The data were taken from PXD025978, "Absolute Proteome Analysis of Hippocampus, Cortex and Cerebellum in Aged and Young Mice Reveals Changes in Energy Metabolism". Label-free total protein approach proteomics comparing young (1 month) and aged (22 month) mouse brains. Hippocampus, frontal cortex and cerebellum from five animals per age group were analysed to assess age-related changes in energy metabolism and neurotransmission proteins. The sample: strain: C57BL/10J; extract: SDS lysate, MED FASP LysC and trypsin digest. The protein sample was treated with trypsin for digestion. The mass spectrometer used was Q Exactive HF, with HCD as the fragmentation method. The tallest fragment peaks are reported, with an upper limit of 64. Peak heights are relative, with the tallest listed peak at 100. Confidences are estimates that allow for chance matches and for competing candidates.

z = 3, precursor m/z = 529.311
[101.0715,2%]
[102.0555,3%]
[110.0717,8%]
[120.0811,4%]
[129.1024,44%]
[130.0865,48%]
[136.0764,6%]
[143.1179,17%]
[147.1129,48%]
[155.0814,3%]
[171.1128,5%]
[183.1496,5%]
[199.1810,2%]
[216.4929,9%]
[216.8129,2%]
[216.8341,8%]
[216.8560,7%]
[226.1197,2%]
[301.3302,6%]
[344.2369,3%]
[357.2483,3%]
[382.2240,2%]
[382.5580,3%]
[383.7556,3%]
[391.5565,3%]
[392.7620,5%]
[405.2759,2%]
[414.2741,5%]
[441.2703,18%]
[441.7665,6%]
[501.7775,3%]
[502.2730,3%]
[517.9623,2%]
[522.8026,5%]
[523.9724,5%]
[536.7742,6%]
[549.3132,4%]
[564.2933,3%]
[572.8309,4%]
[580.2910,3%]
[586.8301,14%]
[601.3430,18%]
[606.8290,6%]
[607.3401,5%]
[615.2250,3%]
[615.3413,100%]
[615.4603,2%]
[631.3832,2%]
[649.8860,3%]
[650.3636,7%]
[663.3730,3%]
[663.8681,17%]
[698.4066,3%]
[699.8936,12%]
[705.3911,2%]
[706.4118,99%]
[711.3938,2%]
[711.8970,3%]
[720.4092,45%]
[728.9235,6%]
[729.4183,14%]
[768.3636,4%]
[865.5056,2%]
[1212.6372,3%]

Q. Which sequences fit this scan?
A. GIVRAIRDYQGPLK 99%

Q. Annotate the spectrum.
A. 615.34 b11^2+, 147.11 y1, 130.09 y1-NH3, 720.41 b13^2+, 129.10 y1-H2O, 441.27 b8^2+, 663.87 b12^2+, 143.12 a2, 586.83 b10^2+, 699.89 y12-NH3^2+, 650.36 y11-NH3^2+, 606.83 b11-NH3^2+, 136.08 Imm-Y, 522.80 b9^2+, 171.11 b2, 414.27 y4, 357.25 y3, 383.76 b7^2+, 155.08 internal GP, 711.90 b13-NH3^2+, 101.07 Imm-Q, 705.39 y6

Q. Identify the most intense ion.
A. m/z 615.3413: b11^2+, the first 11 residues (GIVRAIRDYQG), charge 2+.

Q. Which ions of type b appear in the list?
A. b2, b7, b8, b9, b10, b11, b12 and b13.